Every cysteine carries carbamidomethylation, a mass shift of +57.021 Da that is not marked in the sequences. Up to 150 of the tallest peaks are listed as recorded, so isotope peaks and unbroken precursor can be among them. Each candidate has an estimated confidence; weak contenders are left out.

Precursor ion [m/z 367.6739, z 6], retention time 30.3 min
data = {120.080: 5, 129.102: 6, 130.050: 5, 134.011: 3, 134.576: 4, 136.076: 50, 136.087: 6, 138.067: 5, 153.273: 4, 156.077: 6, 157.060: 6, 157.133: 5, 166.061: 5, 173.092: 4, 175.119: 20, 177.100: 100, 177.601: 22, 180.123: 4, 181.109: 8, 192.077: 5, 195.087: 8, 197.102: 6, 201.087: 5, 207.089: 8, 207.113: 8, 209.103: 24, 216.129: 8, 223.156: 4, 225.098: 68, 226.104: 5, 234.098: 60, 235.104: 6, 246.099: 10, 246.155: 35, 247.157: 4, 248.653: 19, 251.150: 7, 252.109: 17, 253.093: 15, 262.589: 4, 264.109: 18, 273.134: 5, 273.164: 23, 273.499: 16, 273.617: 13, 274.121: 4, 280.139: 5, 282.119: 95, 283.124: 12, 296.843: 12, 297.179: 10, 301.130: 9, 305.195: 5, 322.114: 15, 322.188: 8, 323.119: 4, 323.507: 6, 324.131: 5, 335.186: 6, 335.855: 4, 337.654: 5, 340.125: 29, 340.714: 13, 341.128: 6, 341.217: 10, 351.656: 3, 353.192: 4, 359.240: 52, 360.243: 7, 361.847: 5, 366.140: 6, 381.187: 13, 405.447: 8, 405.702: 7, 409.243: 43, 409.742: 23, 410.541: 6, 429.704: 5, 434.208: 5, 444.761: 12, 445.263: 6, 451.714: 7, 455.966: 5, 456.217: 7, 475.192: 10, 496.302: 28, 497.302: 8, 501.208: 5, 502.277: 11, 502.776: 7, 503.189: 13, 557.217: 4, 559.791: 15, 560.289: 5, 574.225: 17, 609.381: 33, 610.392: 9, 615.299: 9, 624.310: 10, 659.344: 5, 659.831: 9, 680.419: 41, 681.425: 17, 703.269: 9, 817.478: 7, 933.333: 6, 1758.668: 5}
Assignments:
- 175.12: y1 +R
- 246.16: y2 +A
- 359.24: y3 +L
- 180.12: y3^2+
- 496.30: y4 +H
- 248.65: y4^2+
- 609.38: y5 +L
- 305.20: y5^2+
- 680.42: y6 +A
- 340.71: y6^2+
- 817.48: y7 +H
- 409.24: y7^2+
- 273.16: y7^3+
- 444.76: y8^2+ +A
- 296.84: y8^3+
- 502.28: y9^2+ +D
- 335.19: y9^3+
- 559.79: y10^2+ +N(deam)
- 624.31: y11^2+ +E
- 659.83: y12^2+ +A
- 225.10: b2 +HS
- 282.12: b3 +G
- 381.19: b4 +V
- 615.30: y11-18^2+
- 207.09: b2-18
- 264.11: b3-18
- 197.10: a2
- 353.19: a4
- 173.09: AE-28 internal
- 181.11: AH-28 internal
- 201.09: AE internal
- 209.10: AH internal
- 223.16: LH-28 internal
- 251.15: LH internal
- 253.09: DH internal
- 273.13: HY-28 internal
- 280.14: AHA internal
- 301.13: HY internal
- 322.11: SDH-18 internal
- 322.19: HAL internal
- 324.13: DAH internal
- 340.13: SDH internal
- 501.21: HYAE internal
- 503.19: SDHY internal
- 136.08: imm Y
- 226.10: b2 M+1
- 247.16: y2 M+1
- 273.50: y7^3+ M+1
- 283.12: b3 M+1
- 297.18: y8^3+ M+1
- 323.12: SDH-18 internal M+1
- 341.13: SDH internal M+1
- 341.22: y6^2+ M+1
- 360.24: y3 M+1
- 409.74: y7^2+ M+1
- 445.26: y8^2+ M+1
- 497.30: y4 M+1
- 502.78: y9^2+ M+1
- 560.29: y10^2+ M+1
- 681.43: y6 M+1
Proposed peptide: HSGVSDHYAEN(deam)DAHALHLAR
Confidence: near certain, 99%
Modifications: deamidation on N11; Monoisotopic mass: 2200.0046 Da; Explained intensity: 67%; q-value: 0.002; Stretches of unproven order: H1-S2, S5-Y8

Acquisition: Species in the dataset: Legionella pneumophila subsp. pneumophila and Legionella pneumophila subsp. pneumophila str. Philadelphia 1. Experimental condition: strain: Philadelphia 1 (ATCC 33152); extract: StrepXT affinity purification, SDS-PAGE gel band. Digest: trypsin. Spectrometer: Orbitrap Exploris 240.